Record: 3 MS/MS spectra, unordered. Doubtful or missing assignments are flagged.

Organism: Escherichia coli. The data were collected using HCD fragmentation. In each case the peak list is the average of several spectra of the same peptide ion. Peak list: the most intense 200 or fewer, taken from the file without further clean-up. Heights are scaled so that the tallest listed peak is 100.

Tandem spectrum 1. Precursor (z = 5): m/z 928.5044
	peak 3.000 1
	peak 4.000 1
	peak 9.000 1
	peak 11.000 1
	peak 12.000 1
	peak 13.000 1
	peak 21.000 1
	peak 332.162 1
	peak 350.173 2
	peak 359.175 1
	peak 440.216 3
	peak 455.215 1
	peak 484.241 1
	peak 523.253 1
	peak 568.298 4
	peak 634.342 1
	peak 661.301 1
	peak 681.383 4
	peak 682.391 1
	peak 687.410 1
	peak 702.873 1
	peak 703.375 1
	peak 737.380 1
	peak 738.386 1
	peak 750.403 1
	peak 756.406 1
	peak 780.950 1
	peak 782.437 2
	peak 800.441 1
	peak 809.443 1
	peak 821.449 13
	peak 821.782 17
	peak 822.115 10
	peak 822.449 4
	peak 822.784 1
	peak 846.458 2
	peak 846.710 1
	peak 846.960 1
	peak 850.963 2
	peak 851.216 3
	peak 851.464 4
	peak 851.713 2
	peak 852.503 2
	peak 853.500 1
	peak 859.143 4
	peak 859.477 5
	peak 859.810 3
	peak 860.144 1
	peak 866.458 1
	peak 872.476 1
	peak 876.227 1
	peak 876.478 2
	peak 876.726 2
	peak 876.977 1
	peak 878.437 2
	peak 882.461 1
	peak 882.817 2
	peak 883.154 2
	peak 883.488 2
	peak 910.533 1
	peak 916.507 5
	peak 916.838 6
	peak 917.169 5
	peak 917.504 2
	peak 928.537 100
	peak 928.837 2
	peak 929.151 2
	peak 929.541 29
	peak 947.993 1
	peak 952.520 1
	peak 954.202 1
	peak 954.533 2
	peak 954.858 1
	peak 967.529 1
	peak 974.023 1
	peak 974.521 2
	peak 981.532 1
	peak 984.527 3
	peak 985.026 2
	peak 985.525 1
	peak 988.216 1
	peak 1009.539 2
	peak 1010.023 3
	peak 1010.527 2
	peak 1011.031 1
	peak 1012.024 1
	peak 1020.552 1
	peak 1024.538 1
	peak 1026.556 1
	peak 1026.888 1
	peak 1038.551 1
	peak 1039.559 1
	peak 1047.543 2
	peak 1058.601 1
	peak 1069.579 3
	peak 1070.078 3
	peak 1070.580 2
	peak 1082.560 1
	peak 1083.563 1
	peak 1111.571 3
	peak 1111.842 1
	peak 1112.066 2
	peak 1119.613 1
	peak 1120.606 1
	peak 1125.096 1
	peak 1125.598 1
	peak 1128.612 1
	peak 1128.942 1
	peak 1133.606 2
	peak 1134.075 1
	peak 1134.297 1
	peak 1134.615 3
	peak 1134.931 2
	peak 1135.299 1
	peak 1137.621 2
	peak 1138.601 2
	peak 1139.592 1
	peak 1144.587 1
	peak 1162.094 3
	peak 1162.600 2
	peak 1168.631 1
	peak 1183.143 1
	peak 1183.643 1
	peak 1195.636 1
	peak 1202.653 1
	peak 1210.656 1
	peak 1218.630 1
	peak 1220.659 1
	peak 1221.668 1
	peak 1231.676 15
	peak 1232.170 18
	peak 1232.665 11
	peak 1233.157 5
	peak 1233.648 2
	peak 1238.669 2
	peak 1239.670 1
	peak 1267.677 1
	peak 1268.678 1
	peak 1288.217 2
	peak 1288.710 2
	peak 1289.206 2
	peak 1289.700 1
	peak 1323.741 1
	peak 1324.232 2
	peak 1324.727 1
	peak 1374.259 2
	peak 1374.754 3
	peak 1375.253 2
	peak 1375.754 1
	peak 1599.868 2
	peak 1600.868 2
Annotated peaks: 967.529 y8, 1082.560 y9 +D, 1210.656 y10 +K, 1267.677 y11 +G, 634.342 y11(2+), 702.873 y12(2+) +H, 866.458 y15(2+) +DLV, 984.527 y17(2+) +HV, 1069.579 y19(2+) +GL, 1133.606 y20(2+) +Q, 1183.143 y21(2+) +V, 1231.676 y22(2+) +P, 821.449 y22(3+), 1288.217 y23(2+) +L, 859.143 y23(3+), 1323.741 y24(2+) +A, 882.817 y24(3+), 1374.259 y25(2+) +T, 916.507 y25(3+), 954.202 y26(3+) +I, 981.532 b8, 1038.551 b9 +G, 1137.621 b10 +V, 1238.669 b11 +T, 1599.868 y14-NH3, 800.441 y14-NH3(2+), 1125.096 y20-NH3(2+), 687.410 b6-H2O, 1020.552 b9-H2O, 1119.613 b10-H2O, 1220.659 b11-H2O, 440.216 internal PNLD, 703.375 y12(2+) isotope, 821.782 y22(3+) isotope, 822.115 y22(3+) 2nd isotope, 822.449 y22(3+) 3rd isotope, 859.477 y23(3+) isotope, 859.810 y23(3+) 2nd isotope, 860.144 y23(3+) 3rd isotope, 883.154 y24(3+) isotope, 883.488 y24(3+) 2nd isotope, 916.838 y25(3+) isotope, 917.169 y25(3+) 2nd isotope, 917.504 y25(3+) 3rd isotope, 954.533 y26(3+) isotope, 954.858 y26(3+) 2nd isotope, 985.026 y17(2+) isotope, 985.525 y17(2+) 2nd isotope, 1039.559 b9 isotope, 1070.078 y19(2+) isotope, 1070.580 y19(2+) 2nd isotope, 1083.563 y9 isotope, 1120.606 b10-H2O isotope, 1125.598 y20-NH3(2+) isotope, 1183.643 y21(2+) isotope, 1221.668 b11-H2O isotope, 1232.170 y22(2+) isotope, 1232.665 y22(2+) 2nd isotope, 1233.157 y22(2+) 3rd isotope, 1239.670 b11 isotope, 1268.678 y11 isotope, 1288.710 y23(2+) isotope, 1289.206 y23(2+) 2nd isotope, 1289.700 y23(2+) 3rd isotope, 1324.232 y24(2+) isotope, 1324.727 y24(2+) 2nd isotope, 1374.754 y25(2+) isotope, 1375.253 y25(2+) 2nd isotope, 1375.754 y25(2+) 3rd isotope, 1600.868 y14-NH3 isotope
Match: LLLTTYFEGVTPNLDTITALPVQGLHVDLVHGKDDVAELHKR - 0.90
Modifications: none
Chemical formula: C210H337N55O63
Theoretical neutral mass: 4637.4857 Da
Residues whose order the peaks leave open: L1-E8, P12-T16, G24-L25, H26-V27, D28-V30, D35-R42

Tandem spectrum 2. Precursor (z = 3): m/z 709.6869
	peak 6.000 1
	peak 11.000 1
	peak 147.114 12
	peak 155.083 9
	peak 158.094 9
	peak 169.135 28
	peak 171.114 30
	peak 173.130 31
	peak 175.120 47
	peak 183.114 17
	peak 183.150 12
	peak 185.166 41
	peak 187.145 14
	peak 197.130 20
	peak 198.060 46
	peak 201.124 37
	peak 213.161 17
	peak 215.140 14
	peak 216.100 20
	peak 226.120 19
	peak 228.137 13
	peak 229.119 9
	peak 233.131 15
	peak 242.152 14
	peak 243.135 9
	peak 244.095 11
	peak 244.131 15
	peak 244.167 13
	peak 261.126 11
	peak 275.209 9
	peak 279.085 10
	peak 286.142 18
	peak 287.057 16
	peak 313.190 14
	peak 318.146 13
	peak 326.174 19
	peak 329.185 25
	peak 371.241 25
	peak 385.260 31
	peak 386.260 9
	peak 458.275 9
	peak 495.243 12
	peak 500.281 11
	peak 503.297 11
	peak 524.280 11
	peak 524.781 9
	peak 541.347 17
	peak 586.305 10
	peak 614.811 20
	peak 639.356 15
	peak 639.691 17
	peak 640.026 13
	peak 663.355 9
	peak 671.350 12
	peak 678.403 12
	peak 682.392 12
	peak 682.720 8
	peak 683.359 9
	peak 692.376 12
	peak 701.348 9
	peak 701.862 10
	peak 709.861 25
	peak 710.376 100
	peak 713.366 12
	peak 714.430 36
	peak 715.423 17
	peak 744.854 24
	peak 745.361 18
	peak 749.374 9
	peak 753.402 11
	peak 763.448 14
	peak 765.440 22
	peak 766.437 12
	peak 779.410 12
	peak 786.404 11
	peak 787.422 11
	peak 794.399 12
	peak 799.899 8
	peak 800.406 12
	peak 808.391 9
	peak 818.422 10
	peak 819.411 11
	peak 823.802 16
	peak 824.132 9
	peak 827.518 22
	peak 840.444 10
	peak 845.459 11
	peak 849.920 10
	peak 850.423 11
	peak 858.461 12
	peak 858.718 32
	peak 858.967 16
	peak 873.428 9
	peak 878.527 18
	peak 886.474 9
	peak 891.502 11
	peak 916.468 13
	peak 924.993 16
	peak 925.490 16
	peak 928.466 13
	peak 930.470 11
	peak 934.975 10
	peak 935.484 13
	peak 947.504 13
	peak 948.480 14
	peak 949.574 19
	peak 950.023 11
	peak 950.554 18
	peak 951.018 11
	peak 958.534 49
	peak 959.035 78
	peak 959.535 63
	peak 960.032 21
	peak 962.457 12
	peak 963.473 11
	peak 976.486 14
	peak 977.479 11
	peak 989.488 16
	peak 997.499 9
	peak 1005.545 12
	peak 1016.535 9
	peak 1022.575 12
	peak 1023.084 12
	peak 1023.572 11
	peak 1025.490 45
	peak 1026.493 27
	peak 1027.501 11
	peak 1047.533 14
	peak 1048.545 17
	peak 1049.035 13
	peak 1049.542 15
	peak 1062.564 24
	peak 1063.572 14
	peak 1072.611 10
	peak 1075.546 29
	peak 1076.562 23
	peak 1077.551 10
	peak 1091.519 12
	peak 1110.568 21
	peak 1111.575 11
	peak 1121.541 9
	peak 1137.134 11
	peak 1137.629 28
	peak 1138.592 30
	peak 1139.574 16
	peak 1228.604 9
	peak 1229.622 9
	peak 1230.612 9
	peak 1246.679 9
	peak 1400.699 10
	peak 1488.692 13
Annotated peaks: 147.114 y1 +K, 275.209 y2 +K, 1246.679 y11, 924.993 y17(2+), 279.085 b2 +MM(+15.99), 500.281 y4-H2O, 1228.604 y11-H2O, 614.811 y11-H2O(2+), 916.468 y17-NH3(2+), 989.488 y18-H2O(2+), 930.470 b9-CH4SO, 976.486 b9-H2O, 925.490 y17(2+) isotope, 977.479 b9-H2O isotope, 1229.622 y11-H2O isotope, 1230.612 y11-H2O 2nd isotope
Match: MM(+15.99)PGYVSVLESNLTAQDKK - 0.50; or YSQIFM(+15.99)IGPSAHEVGVGYR - 0.20; or M(+15.99)MPGYVSVLESNLTAQDKK - 0.10; or anything else - 0.20

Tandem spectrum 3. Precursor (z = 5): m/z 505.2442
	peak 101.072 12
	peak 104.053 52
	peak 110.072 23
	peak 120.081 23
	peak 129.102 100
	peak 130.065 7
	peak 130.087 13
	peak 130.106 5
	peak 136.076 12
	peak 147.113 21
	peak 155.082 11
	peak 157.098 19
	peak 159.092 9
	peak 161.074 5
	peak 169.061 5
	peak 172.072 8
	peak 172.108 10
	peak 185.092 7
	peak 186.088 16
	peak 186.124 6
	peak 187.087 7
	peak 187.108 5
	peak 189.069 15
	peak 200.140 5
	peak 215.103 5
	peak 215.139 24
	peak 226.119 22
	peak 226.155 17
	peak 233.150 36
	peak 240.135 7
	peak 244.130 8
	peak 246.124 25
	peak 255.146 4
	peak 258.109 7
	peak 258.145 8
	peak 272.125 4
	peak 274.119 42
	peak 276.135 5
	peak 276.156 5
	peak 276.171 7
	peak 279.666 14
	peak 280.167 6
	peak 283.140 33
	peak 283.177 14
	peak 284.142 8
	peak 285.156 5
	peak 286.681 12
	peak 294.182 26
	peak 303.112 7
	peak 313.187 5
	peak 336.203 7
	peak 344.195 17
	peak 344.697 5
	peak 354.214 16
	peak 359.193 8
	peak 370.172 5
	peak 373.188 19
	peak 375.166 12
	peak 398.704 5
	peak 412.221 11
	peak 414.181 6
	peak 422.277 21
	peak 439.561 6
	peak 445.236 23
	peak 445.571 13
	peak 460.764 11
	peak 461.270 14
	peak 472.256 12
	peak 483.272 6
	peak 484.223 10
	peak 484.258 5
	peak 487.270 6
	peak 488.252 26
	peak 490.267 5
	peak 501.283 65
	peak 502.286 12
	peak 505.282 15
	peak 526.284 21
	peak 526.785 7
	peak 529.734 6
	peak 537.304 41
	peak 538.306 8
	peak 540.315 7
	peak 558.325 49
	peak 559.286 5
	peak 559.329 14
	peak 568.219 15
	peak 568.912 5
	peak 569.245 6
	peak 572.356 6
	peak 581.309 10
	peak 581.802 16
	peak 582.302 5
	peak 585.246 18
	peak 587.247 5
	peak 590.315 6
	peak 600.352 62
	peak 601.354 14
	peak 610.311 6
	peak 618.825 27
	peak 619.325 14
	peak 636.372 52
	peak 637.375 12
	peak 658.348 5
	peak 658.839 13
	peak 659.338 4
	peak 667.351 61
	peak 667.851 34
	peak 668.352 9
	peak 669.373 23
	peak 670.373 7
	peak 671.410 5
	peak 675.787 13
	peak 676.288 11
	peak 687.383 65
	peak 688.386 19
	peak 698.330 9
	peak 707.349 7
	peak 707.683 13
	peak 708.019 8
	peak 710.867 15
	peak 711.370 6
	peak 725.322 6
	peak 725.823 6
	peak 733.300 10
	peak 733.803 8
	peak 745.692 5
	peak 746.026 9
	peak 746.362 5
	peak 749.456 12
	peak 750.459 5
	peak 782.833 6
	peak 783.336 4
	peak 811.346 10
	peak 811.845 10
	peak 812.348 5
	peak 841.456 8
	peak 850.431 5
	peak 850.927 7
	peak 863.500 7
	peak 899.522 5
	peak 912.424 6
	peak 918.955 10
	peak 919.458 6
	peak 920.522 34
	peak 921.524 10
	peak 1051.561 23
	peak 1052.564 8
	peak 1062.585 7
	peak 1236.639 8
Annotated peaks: 147.113 y1 +K, 276.156 y2 +E, 461.270 y4 +GK, 558.325 y5 +P, 279.666 y5(2+), 671.410 y6 +L, 899.522 y8 +EV, 1062.585 y9 +Y, 850.431 y14(2+), 918.955 y15(2+) +H, 707.349 y17(3+) +PW, 745.692 y18(3+) +D, 189.069 b2 +MG, 129.102 y1-H2O, 130.087 y1-NH3, 258.145 y2-H2O, 540.315 y5-H2O, 161.074 a2, 104.053 M immonium, 110.072 H immonium, 136.076 Y immonium, 159.092 W immonium, 130.106 y1-H2O isotope, 280.167 y5(2+) isotope, 559.329 y5 isotope, 707.683 y17(3+) isotope, 708.019 y17(3+) 2nd isotope, 746.026 y18(3+) isotope, 746.362 y18(3+) 2nd isotope, 850.927 y14(2+) isotope, 919.458 y15(2+) isotope
Match: MGVDPWHNWEAHYEVLPGKEK - 0.90
Modifications: none
Chemical formula: C116H164N30O32S
Theoretical neutral mass: 2521.1849 Da
Residues whose order the peaks leave open: M1-G2, P5-W6, N8-H12, E14-V15, G18-K19